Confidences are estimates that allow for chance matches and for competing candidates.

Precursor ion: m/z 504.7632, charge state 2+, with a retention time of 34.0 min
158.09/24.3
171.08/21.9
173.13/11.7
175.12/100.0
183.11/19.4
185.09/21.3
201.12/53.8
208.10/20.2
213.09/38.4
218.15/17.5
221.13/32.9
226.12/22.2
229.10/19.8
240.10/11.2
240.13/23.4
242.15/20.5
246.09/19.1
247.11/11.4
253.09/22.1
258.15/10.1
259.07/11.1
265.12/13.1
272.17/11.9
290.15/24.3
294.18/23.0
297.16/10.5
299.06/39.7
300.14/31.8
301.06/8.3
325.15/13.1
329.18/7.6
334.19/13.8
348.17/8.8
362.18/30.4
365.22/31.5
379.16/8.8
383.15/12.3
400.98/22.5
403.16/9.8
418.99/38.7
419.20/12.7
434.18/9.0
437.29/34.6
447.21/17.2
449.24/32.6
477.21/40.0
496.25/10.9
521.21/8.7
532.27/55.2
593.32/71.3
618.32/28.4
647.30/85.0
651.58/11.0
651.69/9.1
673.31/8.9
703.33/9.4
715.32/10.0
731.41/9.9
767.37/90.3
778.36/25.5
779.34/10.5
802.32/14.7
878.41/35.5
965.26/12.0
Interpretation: IQSSPMAFK (prob. 99%)
Formula: C45H73N11O13S
Theoretical neutral mass: 1007.5110 Da
Share of listed intensity explained: 19%
Backbone bonds with an ion: 6 of 8
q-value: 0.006
Precursor neutral mass: 1007.512 Da
Ion assignments:
  242.15 b2
  294.18 y2
  297.16 y5++
  329.18 b3
  365.22 y3
  496.25 y4
  593.32 y5
  767.37 y7
  878.41 y8-NH3

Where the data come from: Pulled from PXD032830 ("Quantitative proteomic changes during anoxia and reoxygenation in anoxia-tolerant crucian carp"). The sample: organism: Carassius carassius. Digestion of the proteins employed trypsin. Mass spectrometer: Q Exactive.